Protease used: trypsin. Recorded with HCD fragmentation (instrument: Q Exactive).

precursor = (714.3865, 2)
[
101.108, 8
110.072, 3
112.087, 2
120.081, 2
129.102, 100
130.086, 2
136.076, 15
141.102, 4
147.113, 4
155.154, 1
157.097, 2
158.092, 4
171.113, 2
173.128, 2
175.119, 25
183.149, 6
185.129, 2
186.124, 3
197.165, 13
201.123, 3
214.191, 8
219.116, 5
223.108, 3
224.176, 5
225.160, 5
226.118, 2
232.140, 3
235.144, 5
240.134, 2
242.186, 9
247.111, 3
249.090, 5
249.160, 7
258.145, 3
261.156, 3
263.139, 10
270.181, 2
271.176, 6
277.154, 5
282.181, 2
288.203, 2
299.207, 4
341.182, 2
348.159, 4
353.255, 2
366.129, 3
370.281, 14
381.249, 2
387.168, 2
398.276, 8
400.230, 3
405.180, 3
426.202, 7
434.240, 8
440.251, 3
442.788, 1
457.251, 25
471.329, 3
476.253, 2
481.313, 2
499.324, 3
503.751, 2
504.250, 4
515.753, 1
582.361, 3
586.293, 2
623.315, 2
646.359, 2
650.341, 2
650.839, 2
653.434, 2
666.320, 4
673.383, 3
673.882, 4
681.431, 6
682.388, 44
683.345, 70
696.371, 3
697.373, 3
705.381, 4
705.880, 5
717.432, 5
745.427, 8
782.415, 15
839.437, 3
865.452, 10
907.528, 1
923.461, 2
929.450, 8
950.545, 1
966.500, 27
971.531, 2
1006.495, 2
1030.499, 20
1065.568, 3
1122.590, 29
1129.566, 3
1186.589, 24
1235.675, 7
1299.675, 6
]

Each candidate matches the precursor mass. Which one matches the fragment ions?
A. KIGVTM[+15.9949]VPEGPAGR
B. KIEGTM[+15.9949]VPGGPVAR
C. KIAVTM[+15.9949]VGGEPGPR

A fits best. Series b and y, matched ions: 21 for A, 5 for B and 5 for C.

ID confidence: 99%
Ion assignments: 683.345 y7, 682.388 precursor-CH4SO++, 1122.590 y12-CH4SO, 966.500 y10-CH4SO, 457.251 y5, 175.119 y1, 1186.589 y12, 1030.499 y10, 782.415 y8, 370.281 a4, 865.452 y9-CH4SO, 242.186 b2, 929.450 y9, 214.191 a2, 101.108 a1, 398.276 b4, 745.427 b7, 1235.675 y13-CH4SO, 1299.675 y13, 681.431 b7-CH4SO, 705.880 precursor-NH3++, 717.432 a7, 224.176 b2-H2O, 225.160 b2-NH3, 158.092 y1-NH3, 666.320 y7-NH3, 348.159 internal-VTM[+15.9949], 299.207 b3, 705.381 precursor-H2O++, 400.230 y4, 582.361 b6-CH4SO, 471.329 a5, 499.324 b5, 258.145 internal-GVT, 232.140 y2, 1129.566 y11, 405.180 internal-GVTM[+15.9949], 1065.568 y11-CH4SO, 971.531 b9, 646.359 b6, 112.087 immonium R-NH3, 586.293 y6, 240.134 internal-GVT-H2O, 282.181 b3-NH3, 650.839 y13++ isotope, 270.181 internal-IGV, 650.341 y13++, 481.313 b5-H2O, 226.118 internal-GPA, 381.249 b4-NH3, 907.528 b9-CH4SO, 515.753 y10++